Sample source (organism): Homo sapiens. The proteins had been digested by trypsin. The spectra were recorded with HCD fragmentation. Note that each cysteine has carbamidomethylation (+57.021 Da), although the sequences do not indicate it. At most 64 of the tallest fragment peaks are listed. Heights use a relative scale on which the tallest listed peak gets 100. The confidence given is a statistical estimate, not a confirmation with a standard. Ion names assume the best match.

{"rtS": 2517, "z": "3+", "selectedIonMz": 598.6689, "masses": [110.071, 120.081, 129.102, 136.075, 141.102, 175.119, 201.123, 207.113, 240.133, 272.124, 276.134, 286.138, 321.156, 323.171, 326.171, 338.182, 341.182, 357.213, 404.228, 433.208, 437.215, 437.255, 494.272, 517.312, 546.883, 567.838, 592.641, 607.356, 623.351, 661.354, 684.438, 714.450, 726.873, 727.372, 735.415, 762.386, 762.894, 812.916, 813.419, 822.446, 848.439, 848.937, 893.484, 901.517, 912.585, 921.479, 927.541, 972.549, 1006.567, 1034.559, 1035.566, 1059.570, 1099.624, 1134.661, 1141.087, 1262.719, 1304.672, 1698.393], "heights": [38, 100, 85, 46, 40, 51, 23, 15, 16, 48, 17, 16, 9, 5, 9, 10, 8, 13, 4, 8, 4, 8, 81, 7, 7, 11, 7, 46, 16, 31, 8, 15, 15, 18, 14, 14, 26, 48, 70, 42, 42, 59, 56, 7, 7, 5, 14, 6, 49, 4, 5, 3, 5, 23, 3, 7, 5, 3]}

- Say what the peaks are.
  y1 (175.119), y2 (338.182), y3 (437.255), y4 (494.272), y5 (607.356), y6 (735.415), y7 (822.446), y8 (893.484), y9 (1006.567), y10 (1134.661), y10^2 (567.838), y11 (1262.719), b3 (272.124), b8 (901.517), b9 (972.549), y2-NH3 (321.156), y11-NH3^2 (623.351), a2 (129.102), int(FQ) (276.134), int(GDL) (286.138), int(FQK) (404.228), int(GDLF) (433.208), int(LFQK) (517.312), imm. F (120.081), imm. Y (136.075)

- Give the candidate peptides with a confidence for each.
  VGDLFQKLASQLGVYR
How sure: 0.99

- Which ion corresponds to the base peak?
  The peak at m/z 120.081 comes from imm. F, that is, the immonium ion of phenylalanine.

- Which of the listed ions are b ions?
  b3, b8 and b9.